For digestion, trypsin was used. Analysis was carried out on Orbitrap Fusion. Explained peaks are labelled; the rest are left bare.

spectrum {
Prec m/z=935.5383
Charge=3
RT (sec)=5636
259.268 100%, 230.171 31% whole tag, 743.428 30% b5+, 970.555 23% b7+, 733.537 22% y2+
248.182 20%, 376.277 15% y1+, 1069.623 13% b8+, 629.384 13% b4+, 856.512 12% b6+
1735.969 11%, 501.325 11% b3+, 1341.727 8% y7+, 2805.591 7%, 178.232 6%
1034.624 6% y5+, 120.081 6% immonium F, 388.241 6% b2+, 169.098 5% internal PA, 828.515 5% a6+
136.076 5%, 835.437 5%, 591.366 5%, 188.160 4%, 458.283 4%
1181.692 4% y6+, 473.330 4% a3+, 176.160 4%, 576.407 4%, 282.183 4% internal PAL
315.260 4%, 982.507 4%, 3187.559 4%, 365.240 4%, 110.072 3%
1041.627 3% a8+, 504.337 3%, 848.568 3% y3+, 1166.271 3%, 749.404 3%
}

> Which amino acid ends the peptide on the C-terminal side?
Lysine (K).

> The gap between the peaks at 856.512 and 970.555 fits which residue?
Spacing 114.043 -> asparagine (N), residue mass 114.043.

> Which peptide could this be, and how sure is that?
[TMT6plex]-GTLQNINVPALLC[Carbamidomethyl]FGEDK[TMT6plex]K[TMT6plex]
Confidence: confident
Alternatives: -

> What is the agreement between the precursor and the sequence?
theoretical_mz=935.5364; error=+2.0 ppm.

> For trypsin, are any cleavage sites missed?
The peptide has 1, after K18.